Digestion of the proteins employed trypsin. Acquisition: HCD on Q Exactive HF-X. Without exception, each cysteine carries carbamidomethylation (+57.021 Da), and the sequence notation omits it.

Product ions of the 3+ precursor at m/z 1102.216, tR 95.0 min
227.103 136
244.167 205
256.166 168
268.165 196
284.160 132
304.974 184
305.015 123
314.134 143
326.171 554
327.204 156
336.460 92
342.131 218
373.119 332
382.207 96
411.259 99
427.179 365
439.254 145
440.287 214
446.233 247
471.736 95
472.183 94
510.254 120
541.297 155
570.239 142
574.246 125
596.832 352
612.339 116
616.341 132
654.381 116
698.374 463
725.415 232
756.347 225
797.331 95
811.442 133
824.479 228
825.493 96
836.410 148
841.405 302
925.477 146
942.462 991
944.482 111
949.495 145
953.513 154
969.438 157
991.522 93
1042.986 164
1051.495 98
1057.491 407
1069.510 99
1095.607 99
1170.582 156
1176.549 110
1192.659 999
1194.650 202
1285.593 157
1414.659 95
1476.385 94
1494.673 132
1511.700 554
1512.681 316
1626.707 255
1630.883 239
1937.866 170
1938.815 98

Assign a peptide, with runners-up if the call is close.
1. AIAALVDAVEPGLFPDVDPEDLDPNDAVNNAK 0.99

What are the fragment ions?
b3 (256.166), internal-PGL (268.165), internal-VEP (326.171), b4 (327.204), internal-DPE (342.131), internal-PDVD (427.179), b5 (440.287), y4 (446.233), y9 2+ (471.736), internal-PEDLD (570.239), y6 (616.341), b7 (654.381), b8 (725.415), y14 2+ (756.347), b9 (824.479), y9 (942.462), b10 (953.513), y18 2+ (969.438), y19 2+ (1042.986), y10 (1057.491), y11 (1170.582), y22 2+ (1176.549), y12 (1285.593), y13 (1414.659), y14-NH3 (1494.673), y14 (1511.700), y15 (1626.707), y18 (1937.866)